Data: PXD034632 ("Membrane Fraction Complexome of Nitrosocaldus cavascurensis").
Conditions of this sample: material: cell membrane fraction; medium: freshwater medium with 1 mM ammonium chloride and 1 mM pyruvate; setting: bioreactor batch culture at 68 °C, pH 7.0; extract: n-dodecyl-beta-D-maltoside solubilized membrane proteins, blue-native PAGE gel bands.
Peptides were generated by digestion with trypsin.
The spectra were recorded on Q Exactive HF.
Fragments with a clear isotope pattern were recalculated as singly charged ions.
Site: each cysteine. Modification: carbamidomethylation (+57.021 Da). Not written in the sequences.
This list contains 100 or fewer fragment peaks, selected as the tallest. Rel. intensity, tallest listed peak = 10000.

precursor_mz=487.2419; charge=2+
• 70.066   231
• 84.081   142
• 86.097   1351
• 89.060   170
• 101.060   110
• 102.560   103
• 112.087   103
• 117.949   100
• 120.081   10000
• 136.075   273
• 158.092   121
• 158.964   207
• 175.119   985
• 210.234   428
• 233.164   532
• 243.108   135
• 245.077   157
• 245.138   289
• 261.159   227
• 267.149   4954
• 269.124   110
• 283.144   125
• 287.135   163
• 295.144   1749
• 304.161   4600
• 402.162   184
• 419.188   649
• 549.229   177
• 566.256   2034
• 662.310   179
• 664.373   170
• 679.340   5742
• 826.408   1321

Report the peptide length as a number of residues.
A total of 7 residues.

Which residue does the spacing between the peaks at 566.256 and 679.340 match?
The two peaks differ by 113.084; this matches leucine or isoleucine (L/I), residue mass 113.084.

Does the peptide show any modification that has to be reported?
No, none to report.

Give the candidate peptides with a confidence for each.
FFLFDER - 99%

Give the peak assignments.
imm(F) at 120.08; y5 at 679.34; a2 at 267.15; y2 at 304.16; y4 at 566.26; b2 at 295.14; imm(L/I) at 86.10; y6 at 826.41; y1 at 175.12; y3 at 419.19; internal FL-CO at 233.16; internal FL at 261.16; y3-NH3 at 402.16; y5-NH3 at 662.31; y4-NH3 at 549.23; y2-NH3 at 287.14; internal DE at 245.08; y1-NH3 at 158.09; imm(R-NH3) at 112.09

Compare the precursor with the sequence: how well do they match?
The calculated m/z is 487.2425, so the error is -1.3 ppm.

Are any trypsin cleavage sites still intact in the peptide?
Missed sites: 0.

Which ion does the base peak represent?
For m/z 120.081, the assignment is imm(F): the immonium ion of phenylalanine.